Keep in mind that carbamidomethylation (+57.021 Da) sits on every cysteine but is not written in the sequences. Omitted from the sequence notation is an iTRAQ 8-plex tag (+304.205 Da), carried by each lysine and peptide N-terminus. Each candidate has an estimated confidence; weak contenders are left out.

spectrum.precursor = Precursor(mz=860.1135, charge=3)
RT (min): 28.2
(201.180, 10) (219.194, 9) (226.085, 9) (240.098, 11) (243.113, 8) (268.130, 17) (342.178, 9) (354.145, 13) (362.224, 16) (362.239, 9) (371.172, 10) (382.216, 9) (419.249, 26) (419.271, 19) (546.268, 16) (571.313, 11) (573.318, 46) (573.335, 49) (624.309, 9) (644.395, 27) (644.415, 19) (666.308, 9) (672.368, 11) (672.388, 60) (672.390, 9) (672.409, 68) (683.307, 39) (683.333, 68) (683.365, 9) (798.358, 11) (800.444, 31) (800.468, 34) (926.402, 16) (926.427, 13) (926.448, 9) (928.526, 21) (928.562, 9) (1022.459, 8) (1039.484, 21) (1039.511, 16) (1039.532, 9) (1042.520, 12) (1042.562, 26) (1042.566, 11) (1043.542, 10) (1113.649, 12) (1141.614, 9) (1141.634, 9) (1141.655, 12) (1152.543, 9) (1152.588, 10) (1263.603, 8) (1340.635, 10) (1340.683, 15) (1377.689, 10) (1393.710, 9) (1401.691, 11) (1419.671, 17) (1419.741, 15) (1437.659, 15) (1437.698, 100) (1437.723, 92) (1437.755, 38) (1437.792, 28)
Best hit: GGPGVQQNVPSTLLQDHENQR
How sure: 0.99
Alternatives: n/a
Precursor error: -0.6 ppm
From protein: WASP actin nucleation promoting factor (WAS, A0ABI7W7Q1)
Protein positions: 14-34
Measured neutral mass: 2577.319 Da
Order not shown by the fragments: P3-G4, S11-T12, E18-R21
Labelled peaks:
- internal QNV, 342.178
- b1, 362.239
- internal QQN, 371.172
- b2, 419.249
- y4, 546.268
- b4, 573.335
- y5-NH3, 666.308
- b5, 672.390
- y5, 683.333
- y6, 798.358
- b6, 800.468
- y7, 926.402
- b7, 928.526
- y8-NH3, 1022.459
- y8, 1039.484
- b8, 1042.562
- b9, 1141.634
- y9, 1152.588
- y11, 1340.635
- y12-H2O, 1419.671
- y12, 1437.698

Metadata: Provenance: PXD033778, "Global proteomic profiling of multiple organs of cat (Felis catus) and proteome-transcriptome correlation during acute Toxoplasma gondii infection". The sample derives from Felis catus. Sample conditions: time: 7 days post-infection. Proteolysis: trypsin. The spectra were recorded on TripleTOF 5600.